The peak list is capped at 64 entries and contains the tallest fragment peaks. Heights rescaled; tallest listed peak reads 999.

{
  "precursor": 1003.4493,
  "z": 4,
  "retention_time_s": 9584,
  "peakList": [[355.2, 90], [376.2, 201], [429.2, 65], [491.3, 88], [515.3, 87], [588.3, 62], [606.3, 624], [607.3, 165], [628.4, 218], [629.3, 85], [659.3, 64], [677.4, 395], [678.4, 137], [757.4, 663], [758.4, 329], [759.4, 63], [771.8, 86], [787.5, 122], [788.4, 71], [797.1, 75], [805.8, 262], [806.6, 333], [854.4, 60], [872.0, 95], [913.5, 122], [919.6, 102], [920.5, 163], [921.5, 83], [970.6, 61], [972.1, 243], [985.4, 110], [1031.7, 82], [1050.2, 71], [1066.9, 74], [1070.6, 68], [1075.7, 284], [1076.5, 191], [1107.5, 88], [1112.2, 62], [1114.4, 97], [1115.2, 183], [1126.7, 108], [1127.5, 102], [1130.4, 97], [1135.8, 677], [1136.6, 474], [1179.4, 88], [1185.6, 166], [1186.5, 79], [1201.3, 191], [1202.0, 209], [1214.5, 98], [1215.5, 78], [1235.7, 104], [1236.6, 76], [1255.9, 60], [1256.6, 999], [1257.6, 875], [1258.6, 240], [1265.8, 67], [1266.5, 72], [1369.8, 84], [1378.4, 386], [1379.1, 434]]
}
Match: (+229.16)-EGVIEPDTDAPQEMGDENAEITEEMMDQAN(+0.98)DK(+229.16)
Estimated probability: 98%
Modified residues: a TMT 6/10/11-plex tag on the N-terminus, deamidation on N30 and a TMT 6/10/11-plex tag on K32; Chemical formula: C158[13C]8H262N38[15N]2O68S3; Error: +0.9 ppm; From protein: Hsc70-interacting protein (ST13, P50502); Position in protein: 86-117; Residues the ladder does not order: E1-V3, D7-T8, P11-Q12, G15-E20, T22-M26, D27-Q28
Peaks accounted for: 376.2 y1; 491.3 y2; 515.3 b3; 588.3 y3-H2O; 606.3 y3; 607.3 y3 13C; 628.4 b4; 629.3 b4 13C; 677.4 y4; 678.4 y4 13C; 757.4 b5; 758.4 b5 13C; 787.5 y5-H2O; 854.4 b6; 920.5 y6; 921.5 y6 13C; 1070.6 b8; 1135.8 y18^2; 1179.4 b20^2; 1185.6 b9; 1186.5 b9 13C; 1201.3 y19^2; 1235.7 b21^2; 1256.6 b10; 1257.6 b10 13C; 1265.8 y20^2; 1378.4 y22^2

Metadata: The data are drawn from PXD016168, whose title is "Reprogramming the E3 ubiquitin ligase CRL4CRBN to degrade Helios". Origin (species): Homo sapiens. The protease here was trypsin. Peptides were fragmented with CID and the spectra were recorded on Orbitrap Fusion Lumos. Expect fragment mass errors of up to 0.5 m/z.